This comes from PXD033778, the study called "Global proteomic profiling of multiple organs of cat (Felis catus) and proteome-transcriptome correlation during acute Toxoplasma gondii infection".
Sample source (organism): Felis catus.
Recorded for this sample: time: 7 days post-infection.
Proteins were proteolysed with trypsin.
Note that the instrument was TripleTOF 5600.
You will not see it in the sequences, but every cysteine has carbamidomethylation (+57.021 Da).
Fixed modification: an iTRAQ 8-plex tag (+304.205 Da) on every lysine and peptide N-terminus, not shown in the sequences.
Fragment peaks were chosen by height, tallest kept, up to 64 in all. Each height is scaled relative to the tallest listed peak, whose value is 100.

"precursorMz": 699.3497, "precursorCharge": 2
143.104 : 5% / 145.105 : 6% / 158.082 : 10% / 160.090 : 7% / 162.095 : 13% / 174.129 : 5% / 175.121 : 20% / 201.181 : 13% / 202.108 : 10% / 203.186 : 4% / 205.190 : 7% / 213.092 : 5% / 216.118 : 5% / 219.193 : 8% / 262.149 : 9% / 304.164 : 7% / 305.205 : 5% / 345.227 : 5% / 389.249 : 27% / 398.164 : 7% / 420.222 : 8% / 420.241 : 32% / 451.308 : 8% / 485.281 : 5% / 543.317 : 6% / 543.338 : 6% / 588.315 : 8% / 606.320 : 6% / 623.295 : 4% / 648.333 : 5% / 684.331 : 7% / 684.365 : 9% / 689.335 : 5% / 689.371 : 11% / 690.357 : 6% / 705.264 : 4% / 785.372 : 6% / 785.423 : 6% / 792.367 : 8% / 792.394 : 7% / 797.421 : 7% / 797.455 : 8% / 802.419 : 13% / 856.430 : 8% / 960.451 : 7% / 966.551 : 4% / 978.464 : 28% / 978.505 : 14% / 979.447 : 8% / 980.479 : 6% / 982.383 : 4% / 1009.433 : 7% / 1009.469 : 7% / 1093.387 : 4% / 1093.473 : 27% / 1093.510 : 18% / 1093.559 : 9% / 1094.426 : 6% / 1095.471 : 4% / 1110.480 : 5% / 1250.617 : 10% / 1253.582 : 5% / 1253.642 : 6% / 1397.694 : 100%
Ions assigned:
175.12,y1
389.25,y3
648.33,y6
792.39,y8
978.46,y9
420.24,b1
606.32,b2
1009.47,b7
1110.48,b8
960.45,y9-H2O
588.32,b2-H2O
690.36,p-H2O²⁺
1397.69,p
Ranking:
* DWGSGSDTLR, probability 99%
Mods: only the fixed ones; Elemental formula: C52[13C]7H92N17[15N]O21; Monoisotopic mass: 1396.6890 Da; Mass error: -2.9 ppm; Intensity explained: 40%; Bond coverage: 6 of 9; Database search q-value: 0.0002; Organism: Felis catus; Precursor neutral mass: 1396.685 Da; Order not shown by the fragments: G3-S4, G5-D7